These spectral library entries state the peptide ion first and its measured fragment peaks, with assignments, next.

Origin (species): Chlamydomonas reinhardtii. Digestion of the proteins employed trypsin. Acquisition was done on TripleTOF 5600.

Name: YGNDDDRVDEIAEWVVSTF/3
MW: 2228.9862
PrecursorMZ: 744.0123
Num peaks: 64
120.077 999
120.081 250 imm. F
136.070 749
159.083 749
159.087 999
159.093 749 imm. W
159.097 500
161.088 250
166.078 500
166.081 749
166.085 250 y1
189.077 500
189.081 250
189.084 250
201.083 250
221.086 250
249.114 500
249.122 250 y2-H2O
258.152 250
267.133 500 y2
280.107 250
284.123 250
299.121 250
318.140 749
318.150 250
335.137 250 b3
336.159 500 y3-H2O
369.164 250
387.163 250 int. DDR
450.161 250 b4
459.225 250
486.242 250
590.237 250 b10++
600.759 250
632.769 250
660.784 250
682.301 749 b12++
718.820 250
746.826 500 b13++
746.836 250
771.382 250
831.316 250
839.863 749 b14++
839.880 250
840.338 250
845.340 250
880.365 250 b15-H2O++
889.359 250
889.873 250
889.907 250
889.936 250
1016.389 250
1016.420 250
1050.412 250 b9
1179.454 500 b10
1179.478 500
1179.507 749
1292.540 500 b11
1292.587 500
1492.612 999 b13
1492.633 500
1492.672 749
1492.694 500
1493.659 500
Match probability: 99%